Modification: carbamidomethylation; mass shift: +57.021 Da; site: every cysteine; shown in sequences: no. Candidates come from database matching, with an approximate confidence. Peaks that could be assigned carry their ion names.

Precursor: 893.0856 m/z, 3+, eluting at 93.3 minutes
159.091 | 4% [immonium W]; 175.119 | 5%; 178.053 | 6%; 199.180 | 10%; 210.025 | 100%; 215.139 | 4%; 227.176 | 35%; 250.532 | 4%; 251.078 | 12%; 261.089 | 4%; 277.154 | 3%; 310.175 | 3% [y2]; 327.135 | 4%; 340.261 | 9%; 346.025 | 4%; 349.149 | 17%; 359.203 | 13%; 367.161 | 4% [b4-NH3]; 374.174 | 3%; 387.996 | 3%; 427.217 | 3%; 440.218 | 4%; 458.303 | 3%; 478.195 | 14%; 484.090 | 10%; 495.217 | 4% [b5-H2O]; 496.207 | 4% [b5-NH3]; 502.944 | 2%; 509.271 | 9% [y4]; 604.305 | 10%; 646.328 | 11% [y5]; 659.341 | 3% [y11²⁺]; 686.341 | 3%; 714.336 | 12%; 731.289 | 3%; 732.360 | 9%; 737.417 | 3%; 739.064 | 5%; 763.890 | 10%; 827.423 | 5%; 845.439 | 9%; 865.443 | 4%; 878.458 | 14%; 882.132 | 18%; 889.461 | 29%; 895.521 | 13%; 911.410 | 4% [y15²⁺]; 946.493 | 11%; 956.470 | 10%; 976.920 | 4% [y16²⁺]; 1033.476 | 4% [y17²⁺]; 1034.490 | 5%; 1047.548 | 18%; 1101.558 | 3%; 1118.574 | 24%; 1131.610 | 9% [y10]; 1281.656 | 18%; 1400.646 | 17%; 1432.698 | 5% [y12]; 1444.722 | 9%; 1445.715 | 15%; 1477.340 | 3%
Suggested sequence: QGPTEVLMEMEDWSGNKVHAQYK
Chance of being right: 0.90
Mods: none
Calculated mass: 2676.2312 Da
Error: +1.4 ppm
Share of listed intensity explained: 11%
Bond coverage: 9 of 22

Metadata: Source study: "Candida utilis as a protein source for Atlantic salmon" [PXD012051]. Source species: Salmo salar. Sample details: material: blood plasma. The protease used was trypsin. The mass spectrometer was Q Exactive.